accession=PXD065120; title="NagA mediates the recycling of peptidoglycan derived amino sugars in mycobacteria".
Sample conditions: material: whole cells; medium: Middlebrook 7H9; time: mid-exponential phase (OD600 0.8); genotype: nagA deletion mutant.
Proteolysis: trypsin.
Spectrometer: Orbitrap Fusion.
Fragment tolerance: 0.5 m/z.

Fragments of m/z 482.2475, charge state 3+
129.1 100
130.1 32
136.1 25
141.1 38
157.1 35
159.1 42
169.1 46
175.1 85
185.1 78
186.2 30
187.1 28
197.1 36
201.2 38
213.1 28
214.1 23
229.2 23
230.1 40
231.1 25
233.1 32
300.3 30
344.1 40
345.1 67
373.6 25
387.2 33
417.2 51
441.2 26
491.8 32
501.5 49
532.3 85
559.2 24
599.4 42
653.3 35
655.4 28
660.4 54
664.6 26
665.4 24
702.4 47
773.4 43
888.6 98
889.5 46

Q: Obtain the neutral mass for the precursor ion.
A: Subtract 1.00728 from the m/z and multiply the result by 3: 1443.721 Da.

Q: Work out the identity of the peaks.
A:
m/z 157.1: y_1-H2O
m/z 175.1: y_1
m/z 197.1: b_2-NH3
m/z 387.2: y_6^2+
m/z 417.2: y_3
m/z 501.5: y_8^2+
m/z 532.3: y_4
m/z 559.2: y_9^2+
m/z 660.4: y_5
m/z 773.4: y_6
m/z 888.6: y_7
m/z 889.5: y_7 isotope

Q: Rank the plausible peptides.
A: VNDDIDIKDIER
Confidence in the match: confident, 99%

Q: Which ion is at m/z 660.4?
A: At m/z 660.4: y_5, corresponding to the last 5 residues (KDIER), charge 1+.